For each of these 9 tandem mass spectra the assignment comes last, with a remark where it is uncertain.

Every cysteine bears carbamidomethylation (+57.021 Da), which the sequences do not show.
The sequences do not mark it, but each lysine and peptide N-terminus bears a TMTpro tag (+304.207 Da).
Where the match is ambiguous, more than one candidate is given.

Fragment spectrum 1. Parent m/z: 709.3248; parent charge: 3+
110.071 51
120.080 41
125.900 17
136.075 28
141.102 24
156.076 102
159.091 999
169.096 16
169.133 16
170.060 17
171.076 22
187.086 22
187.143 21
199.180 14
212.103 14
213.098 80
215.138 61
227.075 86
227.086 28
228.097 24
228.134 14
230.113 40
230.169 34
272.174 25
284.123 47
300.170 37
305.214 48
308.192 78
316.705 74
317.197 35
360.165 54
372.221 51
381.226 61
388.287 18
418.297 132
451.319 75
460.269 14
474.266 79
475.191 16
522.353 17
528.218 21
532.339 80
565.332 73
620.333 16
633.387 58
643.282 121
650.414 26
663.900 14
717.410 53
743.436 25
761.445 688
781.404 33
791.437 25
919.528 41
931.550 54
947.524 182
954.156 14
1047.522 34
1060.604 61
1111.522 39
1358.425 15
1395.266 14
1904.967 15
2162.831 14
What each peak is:
* 156.076 = y1
* 213.098 = y2
* 360.165 = y3
* 475.191 = y4
* 643.282 = y6
* 418.297 = b1
* 565.332 = b2
* 781.404 = b4
* 1111.522 = b7
* 528.218 = y5-H2O
* 717.410 = b4-CH4SO
* 1047.522 = b7-CH4SO
* 141.102 = internal PA-CO
* 169.096 = internal PA
* 284.123 = internal PAD
* 110.071 = H immonium
* 120.080 = F immonium
* 159.091 = W immonium
* 305.214 = whole tag
ID: LM[Oxidation]TDSQDWWPADFGH
Match confidence: almost certain
Measured neutral mass: 2124.953 Da; Residues whose order the peaks leave open: T3-D4, S5-D7, P10-A11

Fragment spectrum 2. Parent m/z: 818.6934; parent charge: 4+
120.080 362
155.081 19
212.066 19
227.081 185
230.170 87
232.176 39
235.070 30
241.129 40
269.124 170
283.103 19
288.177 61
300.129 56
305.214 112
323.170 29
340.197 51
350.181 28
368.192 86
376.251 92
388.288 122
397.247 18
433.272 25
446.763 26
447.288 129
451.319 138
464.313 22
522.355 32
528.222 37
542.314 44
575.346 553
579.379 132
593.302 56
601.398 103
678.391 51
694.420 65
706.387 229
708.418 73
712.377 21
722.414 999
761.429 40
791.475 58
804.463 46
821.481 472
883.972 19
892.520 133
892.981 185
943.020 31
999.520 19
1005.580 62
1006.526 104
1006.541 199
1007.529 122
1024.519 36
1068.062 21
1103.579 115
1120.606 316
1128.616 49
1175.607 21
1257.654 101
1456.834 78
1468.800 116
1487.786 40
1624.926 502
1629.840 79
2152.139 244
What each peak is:
* 451.319 = y1
* 522.355 = y2
* 579.379 = y3
* 708.418 = y4
* 1456.834 = y7
* 1624.926 = y9
* 542.314 = y9^3+
* 892.981 = y10^2+
* 2152.139 = y14
* 376.251 = b1
* 447.288 = b2
* 575.346 = b3
* 722.414 = b4
* 821.481 = b5
* 892.520 = b6
* 1120.606 = b8
* 1487.786 = b12
* 1006.526 = y6-H2O
* 883.972 = y10-H2O^2+
* 1068.062 = y14-NH3^2+
* 804.463 = b5-NH3
* 1103.579 = b8-NH3
* 1257.654 = b10-NH3
* 694.420 = a4
* 155.081 = internal PG
* 269.124 = internal NPG
* 300.129 = internal ANN
* 368.192 = internal PGNV
* 528.222 = internal PGNVC
* 601.398 = internal PAK
* 761.429 = internal CPAK
* 120.080 = F immonium
* 305.214 = whole tag
* 1007.529 = y6-H2O isotope
ID: AAQFVANNPGNVCPAKW[Oxidation]NEGAK
Match confidence: more likely than not
Measured neutral mass: 3270.744 Da

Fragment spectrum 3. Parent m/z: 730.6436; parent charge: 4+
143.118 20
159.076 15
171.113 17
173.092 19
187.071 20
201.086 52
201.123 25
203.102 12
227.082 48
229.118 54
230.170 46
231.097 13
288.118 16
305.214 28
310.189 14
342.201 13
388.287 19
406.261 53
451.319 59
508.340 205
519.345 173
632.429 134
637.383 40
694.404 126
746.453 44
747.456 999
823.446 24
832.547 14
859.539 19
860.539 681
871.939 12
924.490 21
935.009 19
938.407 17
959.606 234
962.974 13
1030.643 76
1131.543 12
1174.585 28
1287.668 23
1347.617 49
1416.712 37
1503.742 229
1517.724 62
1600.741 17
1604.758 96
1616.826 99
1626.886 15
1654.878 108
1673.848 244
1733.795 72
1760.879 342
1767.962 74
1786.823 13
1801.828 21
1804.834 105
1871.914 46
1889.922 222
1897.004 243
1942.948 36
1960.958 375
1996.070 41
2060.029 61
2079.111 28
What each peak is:
* 451.319 = y1
* 508.340 = y2
* 637.383 = y3
* 694.404 = y4
* 823.446 = y5
* 924.490 = y6
* 1174.585 = y8
* 1287.668 = y9
* 1416.712 = y10
* 1503.742 = y11
* 1616.826 = y12
* 1673.848 = y13
* 1760.879 = y14
* 1889.922 = y15
* 1960.958 = y16
* 2060.029 = y17
* 406.261 = b1
* 519.345 = b2
* 632.429 = b3
* 747.456 = b4
* 860.539 = b5
* 959.606 = b6
* 1030.643 = b7
* 1897.004 = b15
* 1996.070 = b16
* 310.189 = y3-H2O^2+
* 871.939 = y14-H2O^2+
* 1871.914 = y15-H2O
* 1942.948 = y16-H2O
* 2079.111 = b17-H2O
* 832.547 = a5
* 143.118 = internal VA-CO
* 159.076 = internal EG-CO
* 171.113 = internal VA
* 173.092 = internal AE-CO
* 187.071 = internal EG
* 201.086 = internal AE
* 201.123 = internal IS
* 203.102 = internal TE-CO
* 229.118 = internal ID
* 231.097 = internal TE
* 288.118 = internal AES
* 342.201 = internal LID
* 305.214 = whole tag
ID: TLIDLVAESGISELEVTEGEGK plus a sodium ion in place of a proton (+21.982 Da), site not determined
Match confidence: highly likely
Measured neutral mass: 2918.545 Da

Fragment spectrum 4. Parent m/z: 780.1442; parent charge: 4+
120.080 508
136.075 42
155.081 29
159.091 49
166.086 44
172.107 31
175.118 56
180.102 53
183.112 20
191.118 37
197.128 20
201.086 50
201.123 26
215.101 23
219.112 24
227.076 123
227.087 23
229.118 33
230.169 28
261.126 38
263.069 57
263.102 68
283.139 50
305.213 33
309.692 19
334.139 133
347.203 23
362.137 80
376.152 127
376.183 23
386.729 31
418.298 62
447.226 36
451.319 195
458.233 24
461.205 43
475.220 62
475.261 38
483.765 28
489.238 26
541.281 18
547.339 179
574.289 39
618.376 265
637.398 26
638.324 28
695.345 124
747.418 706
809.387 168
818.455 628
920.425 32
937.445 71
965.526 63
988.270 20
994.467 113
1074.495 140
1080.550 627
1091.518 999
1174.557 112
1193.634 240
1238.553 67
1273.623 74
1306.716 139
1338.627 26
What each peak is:
* 175.118 = y1
* 347.203 = y3
* 475.261 = y4
* 638.324 = y5
* 695.345 = y6
* 809.387 = y7
* 937.445 = y8
* 994.467 = y9
* 1091.518 = y10
* 418.298 = b1
* 547.339 = b2
* 618.376 = b3
* 747.418 = b4
* 458.233 = y4-NH3
* 920.425 = y8-NH3
* 1074.495 = y10-NH3
* 155.081 = internal PG
* 201.086 = internal EA
* 201.123 = internal DL-CO
* 215.101 = internal DV
* 229.118 = internal DL
* 263.102 = internal FD
* 283.139 = internal PGQ
* 376.183 = internal FDL
* 120.080 = F immonium
* 136.075 = Y immonium
* 305.213 = whole tag
ID: LEAETFDLILMDVVMPGQNGYQATR selected as M+2
Match confidence: highly likely
Measured neutral mass: 3116.548 Da (M+2 peak); Residues whose order the peaks leave open: T5-M15, A23-T24

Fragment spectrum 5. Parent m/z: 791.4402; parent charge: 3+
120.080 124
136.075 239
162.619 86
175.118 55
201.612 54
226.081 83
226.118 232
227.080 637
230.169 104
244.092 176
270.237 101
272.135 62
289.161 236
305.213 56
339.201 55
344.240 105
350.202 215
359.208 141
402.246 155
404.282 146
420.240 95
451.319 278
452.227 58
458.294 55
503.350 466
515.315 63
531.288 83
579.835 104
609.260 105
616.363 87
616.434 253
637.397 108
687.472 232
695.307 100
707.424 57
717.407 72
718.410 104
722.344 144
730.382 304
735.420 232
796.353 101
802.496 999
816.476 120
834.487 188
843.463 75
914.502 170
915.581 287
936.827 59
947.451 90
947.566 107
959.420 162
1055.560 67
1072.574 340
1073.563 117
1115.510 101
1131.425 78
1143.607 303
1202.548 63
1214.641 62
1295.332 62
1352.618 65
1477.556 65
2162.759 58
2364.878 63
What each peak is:
* 175.118 = y1
* 289.161 = y3
* 402.246 = y4
* 531.288 = y5
* 730.382 = y7
* 843.463 = y8
* 914.502 = y9
* 1072.574 = y11
* 1143.607 = y12
* 1214.641 = y13
* 404.282 = b1
* 503.350 = b2
* 616.434 = b3
* 687.472 = b4
* 802.496 = b5
* 915.581 = b6
* 272.135 = y3-NH3
* 226.081 = internal NE-H2O
* 244.092 = internal NE
* 305.213 = whole tag
ID: VVIADLNEAAGTALAQELGGR
Match confidence: almost certain
Measured neutral mass: 2371.299 Da; Residues whose order the peaks leave open: N7-E8, G11-T12, A15-Q16

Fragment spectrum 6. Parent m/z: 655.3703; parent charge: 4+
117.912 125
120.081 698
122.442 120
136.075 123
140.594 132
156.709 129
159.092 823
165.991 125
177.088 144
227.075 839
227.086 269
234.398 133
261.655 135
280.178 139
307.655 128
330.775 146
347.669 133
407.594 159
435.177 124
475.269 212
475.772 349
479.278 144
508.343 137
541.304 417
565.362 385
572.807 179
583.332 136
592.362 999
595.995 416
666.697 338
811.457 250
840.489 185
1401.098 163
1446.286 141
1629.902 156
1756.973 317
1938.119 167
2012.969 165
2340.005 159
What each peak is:
* 508.343 = y2
* 565.362 = y3
* 840.489 = y6
* 479.278 = b2
* 592.362 = b3
* 120.081 = F immonium
ID: SSLPMIFAGDN[Deamidated]IILGFAGGK selected as M+1
Match confidence: more likely than not
Not ruled out: SSLPMIFAGDNIILGFAGGK selected as M+2, less likely
Measured neutral mass: 2617.452 Da (M+1 peak)

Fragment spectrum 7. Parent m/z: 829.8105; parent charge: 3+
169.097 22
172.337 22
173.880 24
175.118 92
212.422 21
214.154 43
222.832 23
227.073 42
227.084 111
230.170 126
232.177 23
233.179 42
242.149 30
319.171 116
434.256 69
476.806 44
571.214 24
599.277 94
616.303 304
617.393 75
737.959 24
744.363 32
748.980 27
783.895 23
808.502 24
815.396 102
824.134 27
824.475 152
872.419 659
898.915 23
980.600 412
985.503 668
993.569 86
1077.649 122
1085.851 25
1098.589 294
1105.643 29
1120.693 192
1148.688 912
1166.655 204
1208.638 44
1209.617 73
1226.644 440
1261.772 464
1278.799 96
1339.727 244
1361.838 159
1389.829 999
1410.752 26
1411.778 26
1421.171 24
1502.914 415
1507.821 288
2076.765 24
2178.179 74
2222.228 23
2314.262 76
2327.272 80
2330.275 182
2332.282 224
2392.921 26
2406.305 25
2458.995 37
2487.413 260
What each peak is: none
ID: not identified
Measured neutral mass: 2486.410 Da

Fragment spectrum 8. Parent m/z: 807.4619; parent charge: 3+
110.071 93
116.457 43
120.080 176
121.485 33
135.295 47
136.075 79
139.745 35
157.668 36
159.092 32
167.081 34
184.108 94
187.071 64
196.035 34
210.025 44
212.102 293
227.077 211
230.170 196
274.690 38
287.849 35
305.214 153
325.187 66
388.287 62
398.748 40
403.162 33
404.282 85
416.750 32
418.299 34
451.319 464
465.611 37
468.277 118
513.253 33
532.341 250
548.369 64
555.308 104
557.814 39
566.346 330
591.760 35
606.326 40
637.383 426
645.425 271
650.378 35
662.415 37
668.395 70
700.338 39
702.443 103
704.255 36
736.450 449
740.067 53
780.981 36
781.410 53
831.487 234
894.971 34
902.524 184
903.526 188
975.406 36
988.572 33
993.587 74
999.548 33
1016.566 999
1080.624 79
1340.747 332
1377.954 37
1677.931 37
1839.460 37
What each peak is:
* 451.319 = y1
* 566.346 = y2
* 637.383 = y3
* 736.450 = y4
* 404.282 = b1
* 532.341 = b2
* 645.425 = b3
* 702.443 = b4
* 831.487 = b5
* 902.524 = b6
* 1016.566 = b7
* 999.548 = b7-NH3
* 988.572 = a7
* 184.108 = internal NP-CO
* 187.071 = internal GE
* 212.102 = internal NP
* 305.214 = whole tag
* 903.526 = b6 isotope
ID: VQLGEANPN[Deamidated]LAGTIVADK selected as M+1
Match confidence: about even
Not ruled out: VQLGEANPNLAGTIVADK selected as M+2, less likely
Measured neutral mass: 2419.364 Da (M+1 peak)

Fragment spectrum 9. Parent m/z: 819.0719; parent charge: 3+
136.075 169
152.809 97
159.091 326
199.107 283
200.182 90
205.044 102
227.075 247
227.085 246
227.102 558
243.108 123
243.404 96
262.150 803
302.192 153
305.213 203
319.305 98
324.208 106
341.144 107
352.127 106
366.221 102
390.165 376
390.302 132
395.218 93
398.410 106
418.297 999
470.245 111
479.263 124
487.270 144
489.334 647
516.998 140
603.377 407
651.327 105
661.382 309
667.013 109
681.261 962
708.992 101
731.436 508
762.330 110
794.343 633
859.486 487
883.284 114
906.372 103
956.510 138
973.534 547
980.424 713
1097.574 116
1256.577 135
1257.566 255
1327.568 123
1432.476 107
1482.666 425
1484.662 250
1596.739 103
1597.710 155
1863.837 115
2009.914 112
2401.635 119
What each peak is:
* 262.150 = y2
* 681.261 = y6
* 794.343 = y7
* 980.424 = y8
* 1256.577 = y10
* 1482.666 = y12
* 418.297 = b1
* 489.334 = b2
* 603.377 = b3
* 731.436 = b4
* 859.486 = b5
* 973.534 = b6
* 956.510 = b6-NH3
* 390.302 = a1
* 199.107 = internal PE-CO
* 227.102 = internal PE
* 243.108 = internal NQ
* 341.144 = internal NPE
* 390.165 = internal PEY
* 136.075 = Y immonium
* 159.091 = W immonium
* 305.213 = whole tag
ID: LANQQNPEYLWIGCSDSR
Match confidence: almost certain
Measured neutral mass: 2454.194 Da; Residues whose order the peaks leave open: P7-E8, Y9-L10, G13-D16, S17-R18

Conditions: The digest was prepared with trypsin. The instrument used was Orbitrap Exploris 480. Charge deconvolution was applied to those fragments whose charge was readable.